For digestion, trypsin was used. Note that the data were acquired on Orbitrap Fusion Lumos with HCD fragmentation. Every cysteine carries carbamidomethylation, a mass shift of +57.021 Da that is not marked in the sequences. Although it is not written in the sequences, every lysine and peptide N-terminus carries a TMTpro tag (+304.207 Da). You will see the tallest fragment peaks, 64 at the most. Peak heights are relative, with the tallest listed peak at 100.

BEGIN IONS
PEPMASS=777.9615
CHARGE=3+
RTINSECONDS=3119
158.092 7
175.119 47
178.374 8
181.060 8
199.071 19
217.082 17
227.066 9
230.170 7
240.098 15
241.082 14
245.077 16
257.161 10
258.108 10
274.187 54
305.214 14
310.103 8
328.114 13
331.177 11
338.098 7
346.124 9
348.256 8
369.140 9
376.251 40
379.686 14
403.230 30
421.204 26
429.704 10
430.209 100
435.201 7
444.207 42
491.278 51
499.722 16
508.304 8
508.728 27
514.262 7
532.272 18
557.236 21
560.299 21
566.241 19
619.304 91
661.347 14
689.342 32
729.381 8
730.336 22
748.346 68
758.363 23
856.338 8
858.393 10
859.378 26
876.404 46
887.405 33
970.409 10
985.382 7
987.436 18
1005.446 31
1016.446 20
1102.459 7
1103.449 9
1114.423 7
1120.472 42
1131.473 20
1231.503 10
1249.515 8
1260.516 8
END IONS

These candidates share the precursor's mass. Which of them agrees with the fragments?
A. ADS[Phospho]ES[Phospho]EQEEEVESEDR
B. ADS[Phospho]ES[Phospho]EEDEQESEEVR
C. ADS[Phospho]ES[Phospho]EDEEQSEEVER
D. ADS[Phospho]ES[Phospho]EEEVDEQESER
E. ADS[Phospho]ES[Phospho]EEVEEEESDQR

The answer is ADS[Phospho]ES[Phospho]EEDEQESEEVR, option B. The number of matched b and y ions is 4 for A, 12 for B, 9 for C, 5 for D and 5 for E.

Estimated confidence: near certain
Ion assignments: 158.092 -> y(1)-NH3 | 175.119 -> y(1) | 199.071 -> internal-ES-H2O | 217.082 -> internal-ES | 227.066 -> internal-ED-H2O | 240.098 -> internal-EQ-H2O | 245.077 -> internal-ED | 257.161 -> y(2)-NH3 | 258.108 -> internal-EQ | 274.187 -> y(2) | 305.214 -> cleaved tag | 328.114 -> internal-ESE-H2O | 346.124 -> internal-ESE | 348.256 -> a(1) | 376.251 -> b(1) | 403.230 -> y(3) | 429.704 -> y(7)-H2O^2+ | 491.278 -> b(2) | 514.262 -> y(4)-H2O | 532.272 -> y(4) | 560.299 -> b(3)-H3PO4 | 619.304 -> y(5) | 689.342 -> b(4)-H3PO4 | 730.336 -> y(6)-H2O | 748.346 -> y(6) | 856.338 -> b(5)-H3PO4 | 858.393 -> y(7)-H2O | 859.378 -> y(7)-NH3 | 876.404 -> y(7) | 985.382 -> b(6)-H3PO4 | 987.436 -> y(8)-H2O | 1005.446 -> y(8) | 1102.459 -> y(9)-H2O | 1103.449 -> y(9)-NH3 | 1114.423 -> b(7)-H3PO4 | 1120.472 -> y(9) | 1231.503 -> y(10)-H2O | 1249.515 -> y(10)